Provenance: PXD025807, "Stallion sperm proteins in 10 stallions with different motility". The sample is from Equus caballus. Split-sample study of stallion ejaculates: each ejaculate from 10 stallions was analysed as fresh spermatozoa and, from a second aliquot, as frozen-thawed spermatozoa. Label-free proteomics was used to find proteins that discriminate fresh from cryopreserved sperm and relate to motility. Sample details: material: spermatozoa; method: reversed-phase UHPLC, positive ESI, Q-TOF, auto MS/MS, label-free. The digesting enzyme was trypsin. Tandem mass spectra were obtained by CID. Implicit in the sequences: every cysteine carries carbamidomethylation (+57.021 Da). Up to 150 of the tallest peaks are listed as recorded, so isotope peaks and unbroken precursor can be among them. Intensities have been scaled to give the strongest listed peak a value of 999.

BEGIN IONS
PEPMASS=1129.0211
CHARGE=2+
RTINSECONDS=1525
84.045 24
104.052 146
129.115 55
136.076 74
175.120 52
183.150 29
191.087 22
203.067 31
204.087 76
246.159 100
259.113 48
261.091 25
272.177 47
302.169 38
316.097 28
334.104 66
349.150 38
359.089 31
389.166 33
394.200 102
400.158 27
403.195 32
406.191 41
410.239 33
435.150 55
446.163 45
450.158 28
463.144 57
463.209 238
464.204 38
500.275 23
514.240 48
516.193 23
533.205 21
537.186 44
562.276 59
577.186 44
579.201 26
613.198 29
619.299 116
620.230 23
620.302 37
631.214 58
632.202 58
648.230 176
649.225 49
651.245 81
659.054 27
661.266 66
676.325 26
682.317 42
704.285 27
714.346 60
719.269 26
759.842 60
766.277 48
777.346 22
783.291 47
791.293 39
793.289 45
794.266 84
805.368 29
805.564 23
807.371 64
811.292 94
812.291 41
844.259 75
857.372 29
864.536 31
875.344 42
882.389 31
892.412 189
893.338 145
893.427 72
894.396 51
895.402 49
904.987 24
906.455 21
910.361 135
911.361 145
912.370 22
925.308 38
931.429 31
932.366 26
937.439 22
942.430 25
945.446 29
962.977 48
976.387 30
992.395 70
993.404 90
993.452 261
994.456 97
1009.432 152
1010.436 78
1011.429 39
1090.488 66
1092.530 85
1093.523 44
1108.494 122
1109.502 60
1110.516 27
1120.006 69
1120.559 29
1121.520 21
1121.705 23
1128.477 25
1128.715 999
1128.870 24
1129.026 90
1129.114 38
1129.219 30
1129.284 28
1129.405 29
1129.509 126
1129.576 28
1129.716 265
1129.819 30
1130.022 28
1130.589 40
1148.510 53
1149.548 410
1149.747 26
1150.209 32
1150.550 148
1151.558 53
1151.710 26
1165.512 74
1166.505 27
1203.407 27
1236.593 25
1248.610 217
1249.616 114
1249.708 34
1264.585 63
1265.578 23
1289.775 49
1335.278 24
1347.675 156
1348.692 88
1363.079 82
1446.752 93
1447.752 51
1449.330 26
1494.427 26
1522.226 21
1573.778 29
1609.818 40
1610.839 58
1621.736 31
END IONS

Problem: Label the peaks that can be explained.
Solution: 1149.548 is y(11), 993.452 is y(9), 463.209 is y(4), 1248.610 is y(12), 892.412 is y(8), 648.230 is b(6), 1347.675 is y(13), 1009.432 is b(9), 1150.550 is y(11) iso1, 104.052 is imm. M, 911.361 is b(8) iso1, 893.338 is b(8)-17, 910.361 is b(8), 1108.494 is b(10), 619.299 is y(6), 1249.616 is y(12) iso1, 246.159 is y(2), 994.456 is y(9) iso1, 811.292 is b(7), 1446.752 is y(14), 1129.026 is precursor^2, 1092.530 is y(10), 794.266 is b(7)-17, 1010.436 is b(9) iso1, 1165.512 is b(11), 136.076 is imm. Y, 992.395 is b(9)-17, 1120.006 is precursor-18^2, 1090.488 is b(10)-18, 334.104 is b(3), 1264.585 is b(12), 1109.502 is b(10) iso1, 562.276 is y(5), 631.214 is b(6)-17, 463.144 is b(4), 1148.510 is b(11)-17, 1151.558 is y(11) iso2, 175.120 is y(1), 1447.752 is y(14) iso1, 793.289 is b(7)-18, 577.186 is b(5), 812.291 is b(7) iso1, 406.191 is y(3), 1609.818 is y(15), 349.150 is internal NAY, 620.302 is y(6) iso1, 389.166 is y(3)-17, 1621.736 is b(15)-17, 203.067 is b(2), 805.368 is y(7), 316.097 is b(3)-18, 1236.593 is a(12), 261.091 is internal ME, 84.045 is imm. E-18, 620.230 is a(6), 1265.578 is b(12) iso1, 912.370 is b(8) iso2

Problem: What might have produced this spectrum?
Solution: DSMENAYVVVGVTSWGVGCAR, almost certain, 99%

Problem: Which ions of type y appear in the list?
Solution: y1, y2, y3, y4, y5, y6, y7, y8, y9, y10, y11, y12, y13, y14 and y15.